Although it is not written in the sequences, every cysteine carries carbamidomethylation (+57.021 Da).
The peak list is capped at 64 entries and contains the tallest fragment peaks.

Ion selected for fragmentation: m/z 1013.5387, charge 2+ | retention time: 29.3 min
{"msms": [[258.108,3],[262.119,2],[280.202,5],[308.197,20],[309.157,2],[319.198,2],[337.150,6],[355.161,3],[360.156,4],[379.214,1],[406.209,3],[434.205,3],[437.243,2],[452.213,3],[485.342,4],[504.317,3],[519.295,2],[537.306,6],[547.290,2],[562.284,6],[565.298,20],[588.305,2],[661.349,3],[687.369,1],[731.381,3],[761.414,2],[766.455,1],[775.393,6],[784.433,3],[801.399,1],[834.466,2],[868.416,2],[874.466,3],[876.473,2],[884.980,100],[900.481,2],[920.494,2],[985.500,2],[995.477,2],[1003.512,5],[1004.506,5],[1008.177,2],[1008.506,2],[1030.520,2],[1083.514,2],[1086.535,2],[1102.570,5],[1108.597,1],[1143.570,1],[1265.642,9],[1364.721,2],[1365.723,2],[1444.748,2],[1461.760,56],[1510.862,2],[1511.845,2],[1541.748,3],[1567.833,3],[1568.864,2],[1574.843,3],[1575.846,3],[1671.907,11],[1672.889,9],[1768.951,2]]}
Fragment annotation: 360.16 -> b3 | 485.34 -> y4 | 784.43 -> y13²⁺ | 1541.75 -> b13 | 1567.83 -> y13
Sequence: VMEVGPFEFYDKVPLKK (prob. 0.60)
Neutral mass: 2025.063 Da

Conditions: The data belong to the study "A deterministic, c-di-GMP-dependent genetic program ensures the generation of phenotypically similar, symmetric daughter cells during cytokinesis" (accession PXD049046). Sample origin: Myxococcus xanthus. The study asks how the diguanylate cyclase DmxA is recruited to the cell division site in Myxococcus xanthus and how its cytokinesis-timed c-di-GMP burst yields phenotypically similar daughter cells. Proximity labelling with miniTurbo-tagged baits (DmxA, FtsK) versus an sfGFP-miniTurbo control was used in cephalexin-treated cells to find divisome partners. Cells with biotin 100 µM and cephalexin 35 µg/ml for 4 h; RIPA lysis, streptavidin bead enrichment, on-bead trypsin digest, C18 desalting; nanoLC C18 40 min gradient, Orbitrap Exploris 480, data-dependent acquisition. Experimental condition: material: cells; treatment: biotin 100 µM and cephalexin 35 µg/ml; time: 4 h; medium: 1% CTT liquid medium; extract: streptavidin enrichment of biotinylated proteins, on-bead tryptic digest. The protein sample was treated with trypsin for digestion. Acquired on Orbitrap Exploris 480 with HCD.